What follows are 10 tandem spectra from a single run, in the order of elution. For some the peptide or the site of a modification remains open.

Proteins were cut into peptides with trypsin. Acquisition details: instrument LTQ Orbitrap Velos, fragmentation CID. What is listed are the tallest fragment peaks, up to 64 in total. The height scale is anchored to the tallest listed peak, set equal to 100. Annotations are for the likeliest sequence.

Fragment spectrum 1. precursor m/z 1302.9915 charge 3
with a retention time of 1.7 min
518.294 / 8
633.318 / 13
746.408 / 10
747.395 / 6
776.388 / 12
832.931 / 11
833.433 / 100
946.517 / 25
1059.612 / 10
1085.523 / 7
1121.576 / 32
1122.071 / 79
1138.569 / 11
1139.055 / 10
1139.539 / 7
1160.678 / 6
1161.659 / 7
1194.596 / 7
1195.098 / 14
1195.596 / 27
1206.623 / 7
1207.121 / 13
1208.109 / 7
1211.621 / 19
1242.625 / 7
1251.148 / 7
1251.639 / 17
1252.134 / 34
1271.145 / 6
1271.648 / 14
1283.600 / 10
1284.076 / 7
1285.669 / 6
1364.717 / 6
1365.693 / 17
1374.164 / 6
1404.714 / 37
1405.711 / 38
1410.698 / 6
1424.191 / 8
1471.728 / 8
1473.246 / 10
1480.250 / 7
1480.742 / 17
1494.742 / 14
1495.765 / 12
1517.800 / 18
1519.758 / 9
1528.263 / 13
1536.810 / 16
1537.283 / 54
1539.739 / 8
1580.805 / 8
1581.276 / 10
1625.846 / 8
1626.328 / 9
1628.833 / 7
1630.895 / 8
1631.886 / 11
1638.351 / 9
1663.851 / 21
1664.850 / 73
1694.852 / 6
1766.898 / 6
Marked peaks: y5 = 518.294; y6 +D = 633.318; y7 +L = 746.408; y8 +S = 833.433; y9 +I = 946.517; y10 +L = 1059.612; y13 +DET = 1404.714; y14 +I = 1517.800; y15 +L = 1630.895; y21 2+ = 1122.071; y23 2+ +GL = 1207.121; y24 2+ +E = 1271.648; y31 2+ = 1625.846; b11 = 1195.596; b13 +AV = 1365.693; b14 +E = 1494.742; b15 2+ +G = 776.388; b16 +L = 1664.850; b16 2+ = 832.931; b22 2+ = 1139.055; b24 2+ +LI = 1252.134; b26 2+ +DE = 1374.164; b30 2+ = 1581.276; y27-NH3 2+ = 1405.711; b31-H2O 2+ = 1628.833; y15 13C = 1631.886
Rank 1: AIEN[Deamidated]VEGPIRDAVEGLPAEDQ[Deamidated]ALIDETLISLDGSLNK
Confidence: medium
Also possible: AIEN[Deamidated]VEGPIRDAVEGLPAEDQALIDETLISLDGSLNK with an M+1 precursor [very low]

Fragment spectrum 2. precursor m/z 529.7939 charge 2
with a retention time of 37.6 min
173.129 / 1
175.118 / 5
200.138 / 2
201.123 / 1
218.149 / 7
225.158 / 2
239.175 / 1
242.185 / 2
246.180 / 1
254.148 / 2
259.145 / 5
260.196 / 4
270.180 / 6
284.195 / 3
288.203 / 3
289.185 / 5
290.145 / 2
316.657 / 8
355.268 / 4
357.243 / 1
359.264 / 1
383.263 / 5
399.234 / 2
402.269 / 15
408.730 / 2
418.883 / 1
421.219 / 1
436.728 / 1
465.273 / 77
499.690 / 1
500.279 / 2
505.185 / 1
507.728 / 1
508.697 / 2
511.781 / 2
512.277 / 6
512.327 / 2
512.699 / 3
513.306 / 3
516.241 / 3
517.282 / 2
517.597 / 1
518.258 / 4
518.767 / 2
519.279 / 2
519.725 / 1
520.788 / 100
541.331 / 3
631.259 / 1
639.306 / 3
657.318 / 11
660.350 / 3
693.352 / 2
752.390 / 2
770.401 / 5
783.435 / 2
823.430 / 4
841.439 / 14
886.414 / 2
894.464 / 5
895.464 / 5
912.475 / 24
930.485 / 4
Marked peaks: y2 +AK = 218.149; y3 +A = 289.185; y4 +L = 402.269; y6 +Q[Deamidated]E = 660.350; y7 2+ +R = 408.730; y8 2+ +L = 465.273; b3 +ELR = 399.234; b5 +Q[Deamidated]E = 657.318; b6 +L = 770.401; b7 +A = 841.439; b7 2+ = 421.219; b8 +A = 912.475; y2-H2O = 200.138; y2-NH3 = 201.123; y5-H2O = 513.306; b5-H2O = 639.306; b6-H2O = 752.390; b7-H2O = 823.430; b8-H2O = 894.464; precursor-H2O 2+ = 520.788; b8-H2O 13C = 895.464
Rank 1: ELRQ[Deamidated]ELAAK
Confidence: high
Calculated mass: 1057.5768 Da | Precursor mass error: -3.3 ppm | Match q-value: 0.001 | Stretches of unproven order: Q4-E5

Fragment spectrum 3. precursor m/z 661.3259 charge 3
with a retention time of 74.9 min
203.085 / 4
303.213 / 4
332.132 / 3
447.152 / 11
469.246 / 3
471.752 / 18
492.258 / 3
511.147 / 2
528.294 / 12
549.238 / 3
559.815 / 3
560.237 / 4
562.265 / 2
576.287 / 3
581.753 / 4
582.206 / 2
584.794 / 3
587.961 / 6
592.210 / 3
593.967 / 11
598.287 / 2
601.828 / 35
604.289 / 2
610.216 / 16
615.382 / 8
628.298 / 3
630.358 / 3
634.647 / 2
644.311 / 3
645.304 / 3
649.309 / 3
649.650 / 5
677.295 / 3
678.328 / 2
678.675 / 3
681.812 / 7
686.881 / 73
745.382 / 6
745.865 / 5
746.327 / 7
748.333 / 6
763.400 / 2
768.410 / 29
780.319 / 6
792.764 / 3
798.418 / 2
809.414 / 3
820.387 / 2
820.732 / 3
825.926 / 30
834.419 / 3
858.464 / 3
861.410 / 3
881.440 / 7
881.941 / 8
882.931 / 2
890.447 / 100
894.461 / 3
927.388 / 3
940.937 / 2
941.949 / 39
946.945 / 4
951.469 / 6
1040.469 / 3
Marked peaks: y2 +KR = 303.213; y8 2+ = 471.752; y9 2+ +I = 528.294; y10 2+ +F = 601.828; y12 2+ +GL = 686.881; y13 2+ +Y = 768.410; y14 2+ +D = 825.926; y15 2+ +Q[Deamidated] = 890.447; y15 3+ = 593.967; y16 2+ +C = 941.949; b2 +VC = 203.085; b4 +Q[Deamidated]D = 447.152; b5 +Y = 610.216; b7 +GL = 780.319; b8 +F = 927.388; b9 +I = 1040.469; y15-H2O 2+ = 881.440; y15-NH3 2+ = 881.941; b5-H2O = 592.210; int(CQ[Deamidated]DY) = 511.147
Rank 1: VCQ[Deamidated]DYGLFIPEANIN[Deamidated]KR
Confidence: medium
Also possible: VCQ[Deamidated]DYGLFIPEAN[Deamidated]INKR [very low]

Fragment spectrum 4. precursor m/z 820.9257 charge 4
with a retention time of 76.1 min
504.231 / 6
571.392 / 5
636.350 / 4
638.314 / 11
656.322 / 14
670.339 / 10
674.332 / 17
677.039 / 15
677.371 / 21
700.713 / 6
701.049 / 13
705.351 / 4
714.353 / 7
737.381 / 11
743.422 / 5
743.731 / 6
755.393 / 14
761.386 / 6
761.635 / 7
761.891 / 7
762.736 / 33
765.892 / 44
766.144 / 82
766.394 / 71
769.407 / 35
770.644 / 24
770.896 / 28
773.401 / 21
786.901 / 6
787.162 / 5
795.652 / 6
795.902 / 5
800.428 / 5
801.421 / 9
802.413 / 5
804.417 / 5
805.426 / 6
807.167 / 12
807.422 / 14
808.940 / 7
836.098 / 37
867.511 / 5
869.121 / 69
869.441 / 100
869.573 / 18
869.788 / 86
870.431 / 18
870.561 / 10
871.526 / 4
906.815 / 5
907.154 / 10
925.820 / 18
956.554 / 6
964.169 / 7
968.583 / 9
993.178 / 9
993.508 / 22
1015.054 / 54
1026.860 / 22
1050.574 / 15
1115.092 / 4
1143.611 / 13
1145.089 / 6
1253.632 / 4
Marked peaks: y11 2+ = 636.350; y13 2+ +TL = 743.422; y14 2+ +M = 808.940; y18 2+ = 1015.054; y18 3+ = 677.039; y19 2+ +A = 1050.574; y19 3+ = 700.713; y20 2+ +E = 1115.092; y20 3+ = 743.731; y21 2+ +G = 1143.611; y21 3+ = 762.736; y23 2+ +GY = 1253.632; y23 3+ = 836.098; y24 3+ +V = 869.121; y25 3+ +I = 906.815; y26 3+ +G = 925.820; y27 3+ +D = 964.169; y28 3+ +S = 993.178; y29 3+ +T = 1026.860; b5 = 504.231; b7 +GI = 674.332; b8 +V = 773.401; y7-H2O = 800.428; b7-H2O = 656.322; b8-H2O = 755.393; y18 3+ 13C = 677.371; y19 3+ 13C = 701.049; y25 3+ 13C = 907.154; y28 3+ 13C = 993.508
Rank 1: VTTSDGIVGYGEAPTTLMTLPVKESAEEVKR with an M+2 precursor
Confidence: fairly high
Calculated mass: 3277.6752 Da | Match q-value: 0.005 | Stretches of unproven order: V1-T2, G9-Y10, P14-L17, T19-L20, P21-R31

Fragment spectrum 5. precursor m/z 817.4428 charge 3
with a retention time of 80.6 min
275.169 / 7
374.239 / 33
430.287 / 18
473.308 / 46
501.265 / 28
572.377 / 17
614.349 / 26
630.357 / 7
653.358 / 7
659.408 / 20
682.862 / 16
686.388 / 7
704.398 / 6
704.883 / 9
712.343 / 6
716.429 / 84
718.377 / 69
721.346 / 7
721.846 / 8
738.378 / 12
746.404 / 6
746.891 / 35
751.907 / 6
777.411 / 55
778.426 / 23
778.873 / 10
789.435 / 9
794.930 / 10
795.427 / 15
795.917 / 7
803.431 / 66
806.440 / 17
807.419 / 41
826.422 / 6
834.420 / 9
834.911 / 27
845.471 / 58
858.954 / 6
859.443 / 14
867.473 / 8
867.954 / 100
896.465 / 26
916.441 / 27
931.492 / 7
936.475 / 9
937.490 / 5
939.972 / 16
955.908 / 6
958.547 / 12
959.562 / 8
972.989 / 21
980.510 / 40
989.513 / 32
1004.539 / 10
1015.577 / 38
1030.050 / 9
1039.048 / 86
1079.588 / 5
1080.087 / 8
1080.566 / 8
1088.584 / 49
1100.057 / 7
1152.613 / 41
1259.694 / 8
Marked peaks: y2 +QK = 275.169; y3 +V = 374.239; y4 +V = 473.308; y5 +V = 572.377; y6 +S = 659.408; y7 +G = 716.429; y8 +E = 845.471; y9 +L = 958.547; y10 +G = 1015.577; b12 2+ = 682.862; b13 2+ +A = 718.377; b14 2+ +G = 746.891; b15 2+ +L = 803.431; b16 2+ +E = 867.954; b17 2+ +G = 896.465; b18 2+ +S = 939.972; b19 2+ +V = 989.513; b20 2+ +V = 1039.048; b21 2+ +V = 1088.584; b22 2+ +Q = 1152.613; b14-NH3 2+ = 738.378; b16-H2O 2+ = 858.954; b16-NH3 2+ = 859.443; b19-H2O 2+ = 980.510; b20-H2O 2+ = 1030.050
Rank 1: ALEEPLRQIAQ[Deamidated]NAGLEGSVVVQK
Confidence: low
Also possible: ALEEPLRQ[Deamidated]IAQNAGLEGSVVVQK [very low]; ALEEPLRQIAQN[Deamidated]AGLEGSVVVQK [very low]

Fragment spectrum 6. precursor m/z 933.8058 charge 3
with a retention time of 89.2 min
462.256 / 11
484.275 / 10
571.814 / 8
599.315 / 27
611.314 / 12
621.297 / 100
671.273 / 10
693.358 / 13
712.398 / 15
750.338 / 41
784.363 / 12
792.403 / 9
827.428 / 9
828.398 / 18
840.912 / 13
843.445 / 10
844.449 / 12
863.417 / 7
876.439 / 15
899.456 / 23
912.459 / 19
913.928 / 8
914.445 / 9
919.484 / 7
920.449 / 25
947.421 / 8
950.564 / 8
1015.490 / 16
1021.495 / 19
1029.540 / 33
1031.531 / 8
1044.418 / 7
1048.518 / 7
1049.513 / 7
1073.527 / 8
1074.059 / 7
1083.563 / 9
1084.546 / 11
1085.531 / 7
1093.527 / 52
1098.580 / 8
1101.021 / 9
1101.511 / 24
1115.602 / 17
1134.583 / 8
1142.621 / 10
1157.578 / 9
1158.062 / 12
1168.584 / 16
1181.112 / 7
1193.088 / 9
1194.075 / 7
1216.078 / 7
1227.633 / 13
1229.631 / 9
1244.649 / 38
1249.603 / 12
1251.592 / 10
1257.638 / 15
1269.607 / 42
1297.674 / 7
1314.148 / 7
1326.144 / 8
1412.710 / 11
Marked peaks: y4 = 462.256; y5 +H = 599.315; y6 +L = 712.398; y7 +M = 843.445; y9 +VS = 1029.540; y10 +L = 1142.621; y10 2+ = 571.814; y11 +D = 1257.638; y13 2+ +GA = 693.358; y20 2+ = 1093.527; y21 2+ +K = 1157.578; y22 2+ +A = 1193.088; y24 2+ +LE = 1314.148; b5 = 484.275; b9 = 950.564; b12 +TMD = 1297.674; b13 +D = 1412.710; b16 2+ +GAD = 828.398; b22 2+ = 1168.584; b24 2+ +SD = 1269.607; b25 2+ +L = 1326.144; y8-H2O = 912.459; b17-NH3 2+ = 876.439; y7 13C = 844.449
Rank 1: AVLEAKPQITMDDGADLVSMLHSDLK with an M+2 precursor
Confidence: high
Calculated mass: 2796.4038 Da | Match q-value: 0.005 | Stretches of unproven order: A1-V2, L3-E4, P7-I9, T10-D12, G14-A15, V18-S19, S23-D24

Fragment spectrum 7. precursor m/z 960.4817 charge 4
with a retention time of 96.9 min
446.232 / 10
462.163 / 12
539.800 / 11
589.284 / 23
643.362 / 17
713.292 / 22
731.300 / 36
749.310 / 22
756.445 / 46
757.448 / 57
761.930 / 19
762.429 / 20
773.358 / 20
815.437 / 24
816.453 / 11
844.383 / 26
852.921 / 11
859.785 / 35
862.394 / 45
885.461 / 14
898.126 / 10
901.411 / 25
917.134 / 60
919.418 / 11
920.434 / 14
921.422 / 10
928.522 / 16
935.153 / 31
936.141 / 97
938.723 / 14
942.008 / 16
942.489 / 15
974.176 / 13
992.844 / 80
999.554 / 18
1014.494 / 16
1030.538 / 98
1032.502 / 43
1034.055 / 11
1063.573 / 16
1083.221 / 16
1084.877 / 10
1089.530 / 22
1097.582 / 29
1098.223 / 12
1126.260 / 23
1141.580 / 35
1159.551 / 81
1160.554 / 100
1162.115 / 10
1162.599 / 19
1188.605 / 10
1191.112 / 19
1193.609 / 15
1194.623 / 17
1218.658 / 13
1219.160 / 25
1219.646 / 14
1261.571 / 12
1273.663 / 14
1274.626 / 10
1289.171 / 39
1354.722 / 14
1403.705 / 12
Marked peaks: y5 = 589.284; y19 2+ = 1141.580; y20 2+ +V = 1191.112; y22 2+ +PV = 1289.171; y22 3+ = 859.785; y23 3+ +D = 898.126; y24 3+ +G = 917.134; y25 2+ +G = 1403.705; y25 3+ = 936.141; y27 3+ +GL = 992.844; y28 3+ +I = 1030.538; y31 3+ +STV = 1126.260; b5 = 462.163; b8 +STV = 749.310; b9 +I = 862.394; b10 +G = 919.418; b11 +L = 1032.502; b12 +G = 1089.530; b14 +GD = 1261.571; y14-NH3 2+ = 852.921; b8-H2O = 731.300; b9-H2O = 844.383; b10-H2O = 901.411; b11-H2O = 1014.494
Rank 1: SGMGESTVIGLGGDPVVGLNYIDILKQYEKDPDTEK with an M+1 precursor
Confidence: fairly high
Calculated mass: 3836.9030 Da | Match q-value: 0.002 | Stretches of unproven order: S1-E5, S6-V8, P15-V16, G18-D31, P32-K36

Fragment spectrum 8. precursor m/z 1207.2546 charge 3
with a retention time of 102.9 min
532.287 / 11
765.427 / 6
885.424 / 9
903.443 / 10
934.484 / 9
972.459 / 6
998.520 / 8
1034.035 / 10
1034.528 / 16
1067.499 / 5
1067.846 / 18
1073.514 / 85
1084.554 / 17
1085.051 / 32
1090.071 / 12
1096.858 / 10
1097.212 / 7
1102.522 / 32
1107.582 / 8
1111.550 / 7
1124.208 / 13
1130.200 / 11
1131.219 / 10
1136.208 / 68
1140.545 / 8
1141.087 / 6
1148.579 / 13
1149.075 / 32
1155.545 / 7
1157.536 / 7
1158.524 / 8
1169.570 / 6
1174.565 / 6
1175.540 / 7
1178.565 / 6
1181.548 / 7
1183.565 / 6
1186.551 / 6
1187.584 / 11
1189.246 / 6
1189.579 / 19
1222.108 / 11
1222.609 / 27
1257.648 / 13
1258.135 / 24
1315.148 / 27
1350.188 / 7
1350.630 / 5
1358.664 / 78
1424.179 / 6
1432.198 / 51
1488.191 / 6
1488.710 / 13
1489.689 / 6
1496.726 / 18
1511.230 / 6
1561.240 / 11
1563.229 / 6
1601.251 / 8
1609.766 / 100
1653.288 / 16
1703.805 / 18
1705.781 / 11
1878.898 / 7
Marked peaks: y9 = 1107.582; y16 2+ = 934.484; y17 2+ +Q = 998.520; y18 2+ +A = 1034.035; y19 2+ +T = 1084.554; y20 2+ +Q[Deamidated] = 1149.075; y21 2+ +F = 1222.609; y22 2+ +A = 1258.135; y23 2+ +N = 1315.148; y24 2+ +S = 1358.664; y25 2+ +F = 1432.198; y26 2+ +E = 1496.726; y27 2+ +E = 1561.240; y28 2+ +P = 1609.766; y29 2+ +S = 1653.288; y29 3+ = 1102.522; y30 2+ +T = 1703.805; y30 3+ = 1136.208; b8 = 903.443; y26-NH3 2+ = 1488.191; y28-NH3 2+ = 1601.251; b8-H2O = 885.424; b9-H2O = 972.459; b11-H2O = 1157.536; b11-NH3 = 1158.524; b28-H2O 2+ = 1511.230; y18 2+ 13C = 1034.528; y19 2+ 13C = 1085.051
Rank 1: IVTSPEEFSNAFQ[Deamidated]TAQTEALQAFGNKEVYIER with an M+1 precursor
Confidence: medium
Also possible: IVTSPEEFSNAFQTAQ[Deamidated]TEALQAFGNKEVYIER with an M+1 precursor [very low]

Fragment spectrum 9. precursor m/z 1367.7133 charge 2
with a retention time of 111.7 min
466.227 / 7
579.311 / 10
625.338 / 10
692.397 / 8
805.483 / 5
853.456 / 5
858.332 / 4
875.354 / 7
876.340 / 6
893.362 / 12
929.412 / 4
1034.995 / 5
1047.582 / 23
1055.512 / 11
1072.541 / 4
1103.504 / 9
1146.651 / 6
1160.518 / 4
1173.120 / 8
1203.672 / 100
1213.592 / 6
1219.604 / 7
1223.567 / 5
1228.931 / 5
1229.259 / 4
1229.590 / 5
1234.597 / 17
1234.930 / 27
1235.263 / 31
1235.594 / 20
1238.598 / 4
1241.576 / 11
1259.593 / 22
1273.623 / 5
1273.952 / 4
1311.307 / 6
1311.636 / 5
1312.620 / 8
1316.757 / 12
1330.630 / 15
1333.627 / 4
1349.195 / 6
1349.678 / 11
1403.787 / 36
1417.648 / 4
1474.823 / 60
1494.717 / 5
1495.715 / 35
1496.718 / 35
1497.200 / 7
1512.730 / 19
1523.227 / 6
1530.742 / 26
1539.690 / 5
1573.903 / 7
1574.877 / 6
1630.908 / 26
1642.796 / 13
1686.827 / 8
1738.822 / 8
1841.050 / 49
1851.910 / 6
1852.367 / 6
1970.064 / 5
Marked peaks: y4 = 466.227; y5 +L = 579.311; y6 +L = 692.397; y7 +L = 805.483; y9 +NQ = 1047.582; y10 +V = 1146.651; y11 +G = 1203.672; y12 +I = 1316.757; y13 +S = 1403.787; y14 +A = 1474.823; y15 +V = 1573.903; y16 +G = 1630.908; y18 +PL = 1841.050; y23 2+ = 1173.120; b9 = 893.362; b11 +PL = 1103.504; b12 +G = 1160.518; b13 +V = 1259.593; b14 +A = 1330.630; b15 +S = 1417.648; b16 +I = 1530.742; b18 +GV = 1686.827; b9-H2O = 875.354; b9-NH3 = 876.340; b13-H2O = 1241.576; b14-H2O = 1312.620; b16-H2O = 1512.730
Rank 1: MGSISSSNEPLGVASIGVNQLLLDFGK with an M+1 precursor
Confidence: high
Calculated mass: 2732.4055 Da | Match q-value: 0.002 | Stretches of unproven order: M1-I4, S5-E9, P10-L11, N19-Q20, D24-K27

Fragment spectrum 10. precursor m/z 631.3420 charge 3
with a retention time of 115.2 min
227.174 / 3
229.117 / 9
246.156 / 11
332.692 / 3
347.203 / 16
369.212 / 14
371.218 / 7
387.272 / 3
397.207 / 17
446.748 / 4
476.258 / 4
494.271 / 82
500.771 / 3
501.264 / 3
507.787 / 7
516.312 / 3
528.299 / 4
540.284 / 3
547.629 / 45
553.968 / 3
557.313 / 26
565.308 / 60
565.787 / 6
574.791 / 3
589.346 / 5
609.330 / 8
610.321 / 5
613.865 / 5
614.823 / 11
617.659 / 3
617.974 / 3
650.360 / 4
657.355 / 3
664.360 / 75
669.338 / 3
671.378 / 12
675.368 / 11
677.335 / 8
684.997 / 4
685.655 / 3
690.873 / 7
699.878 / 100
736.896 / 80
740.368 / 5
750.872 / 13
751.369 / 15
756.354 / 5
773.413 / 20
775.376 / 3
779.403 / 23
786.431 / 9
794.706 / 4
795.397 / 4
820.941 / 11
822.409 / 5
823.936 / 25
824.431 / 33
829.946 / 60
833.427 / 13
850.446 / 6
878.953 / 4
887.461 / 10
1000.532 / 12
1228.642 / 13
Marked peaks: y2 +AR = 246.156; y3 +T = 347.203; y4 +F = 494.271; y5 +A = 565.308; y6 2+ +V = 332.692; y7 +N[Deamidated] = 779.403; y8 2+ +L = 446.748; y11 2+ +PDL = 609.330; y15 2+ = 833.427; b2 +LL = 227.174; b5 +VDS = 528.299; b6 +F = 675.368; b9 +PDL = 1000.532; b11 +LN[Deamidated] = 1228.642; y4-H2O = 476.258; y14-NH3 2+ = 775.376; b6-H2O = 657.355
Rank 1: LLVDSFPDLLN[Deamidated]VAFTAR
Confidence: high
Calculated mass: 1891.0091 Da | Precursor mass error: -2.6 ppm | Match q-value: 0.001 | Stretches of unproven order: V3-S5, P7-L9, A16-R17